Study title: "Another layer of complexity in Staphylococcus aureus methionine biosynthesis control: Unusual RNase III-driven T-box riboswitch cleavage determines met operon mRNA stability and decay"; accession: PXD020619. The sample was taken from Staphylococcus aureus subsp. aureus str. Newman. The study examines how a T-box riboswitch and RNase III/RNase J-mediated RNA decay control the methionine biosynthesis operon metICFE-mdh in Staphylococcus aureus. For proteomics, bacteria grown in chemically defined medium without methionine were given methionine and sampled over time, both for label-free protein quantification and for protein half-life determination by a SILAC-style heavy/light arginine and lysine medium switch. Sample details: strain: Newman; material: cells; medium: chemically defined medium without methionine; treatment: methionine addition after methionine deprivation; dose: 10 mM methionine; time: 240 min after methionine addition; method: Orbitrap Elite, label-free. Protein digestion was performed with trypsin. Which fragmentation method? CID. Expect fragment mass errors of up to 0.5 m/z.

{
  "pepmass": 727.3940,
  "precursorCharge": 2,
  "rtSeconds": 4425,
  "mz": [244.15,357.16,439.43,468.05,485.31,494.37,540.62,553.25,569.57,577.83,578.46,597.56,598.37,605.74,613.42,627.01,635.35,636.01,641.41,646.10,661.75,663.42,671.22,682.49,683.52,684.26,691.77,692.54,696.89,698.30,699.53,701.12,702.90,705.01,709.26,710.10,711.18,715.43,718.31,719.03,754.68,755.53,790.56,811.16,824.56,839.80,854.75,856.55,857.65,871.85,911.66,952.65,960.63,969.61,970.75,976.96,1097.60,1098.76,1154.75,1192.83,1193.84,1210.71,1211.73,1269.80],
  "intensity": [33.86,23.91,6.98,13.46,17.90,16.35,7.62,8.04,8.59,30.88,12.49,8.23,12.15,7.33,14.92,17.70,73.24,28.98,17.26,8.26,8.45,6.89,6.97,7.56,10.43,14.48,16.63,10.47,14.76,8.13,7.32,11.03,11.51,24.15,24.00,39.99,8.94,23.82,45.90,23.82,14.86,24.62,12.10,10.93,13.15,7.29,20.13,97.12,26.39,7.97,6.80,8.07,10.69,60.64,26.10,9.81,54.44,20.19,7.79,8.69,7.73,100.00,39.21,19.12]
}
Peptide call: AIDGQITNFHLPK
ID confidence: confident
Precursor error: +0.6 ppm
Explained intensity: 57%
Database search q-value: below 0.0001
Protein: S-adenosylmethionine:tRNA ribosyltransferase-isomerase (queA, A6QHI2)
Location: 289-301
Measured neutral mass: 1452.773 Da
Order not shown by the fragments: A1-I2, G4-Q5, H10-L11, P12-K13
Peaks accounted for:
| m/z | ion |
|---|---|
| 244.15 | y2+ |
| 357.16 | b4+ or y3+ |
| 485.31 | b5+ |
| 494.37 | y4+ |
| 577.83 | y10++ |
| 598.37 | b6+ |
| 635.35 | y11++ |
| 641.41 | y5+ |
| 682.49 | b7-NH3+ |
| 718.31 | precursor-H2O++ |
| 755.53 | y6+ |
| 856.55 | y7+ |
| 857.65 | y7+ M+1 |
| 960.63 | b9+ |
| 969.61 | y8+ |
| 970.75 | y8+ M+1 |
| 1097.60 | y9+ or b10+ |
| 1154.75 | y10+ |
| 1210.71 | b11+ |
| 1211.73 | b11+ M+1 |
| 1269.80 | y11+ |